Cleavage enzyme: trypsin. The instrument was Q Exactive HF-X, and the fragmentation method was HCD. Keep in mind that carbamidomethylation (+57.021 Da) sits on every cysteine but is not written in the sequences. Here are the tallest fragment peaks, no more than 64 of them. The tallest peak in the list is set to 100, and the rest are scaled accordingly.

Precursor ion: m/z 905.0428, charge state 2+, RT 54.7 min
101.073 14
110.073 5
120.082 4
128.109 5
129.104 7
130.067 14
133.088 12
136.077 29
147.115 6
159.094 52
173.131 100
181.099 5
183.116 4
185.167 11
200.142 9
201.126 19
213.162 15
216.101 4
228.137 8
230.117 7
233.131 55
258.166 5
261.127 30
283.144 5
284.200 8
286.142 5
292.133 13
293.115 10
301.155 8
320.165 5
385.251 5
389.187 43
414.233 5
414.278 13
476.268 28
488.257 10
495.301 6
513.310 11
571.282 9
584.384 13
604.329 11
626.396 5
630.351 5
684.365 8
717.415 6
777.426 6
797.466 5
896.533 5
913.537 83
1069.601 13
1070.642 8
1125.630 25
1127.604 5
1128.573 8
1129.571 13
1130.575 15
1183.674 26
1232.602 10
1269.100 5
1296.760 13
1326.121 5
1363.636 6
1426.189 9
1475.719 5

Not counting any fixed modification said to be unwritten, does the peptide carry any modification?
Nope.

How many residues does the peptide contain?
17 residues long.

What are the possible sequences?
VIATQINGVPVIQPGFR (90%)

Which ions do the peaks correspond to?
- y4, 476.27
- y5, 604.33
- y6, 717.42
- y8, 913.54
- y11, 1183.67
- y12, 1296.76
- b2, 213.16
- b3, 284.20
- b4, 385.25
- b5, 513.31
- b6, 626.40
- b8, 797.47
- b9, 896.53
- b5-H2O, 495.30
- a2, 185.17
- internal-QPG, 283.14
- internal-ATQ, 301.16
- immonium Q, 101.07
- immonium F, 120.08
Another precursor seems to contribute: GDLGVEIPTEDVPIVQK, 2+, precursor 905.00. Ions: y1 147.12, b3 286.14, b6 571.28, y5 584.38, b7 684.37, y10 1125.63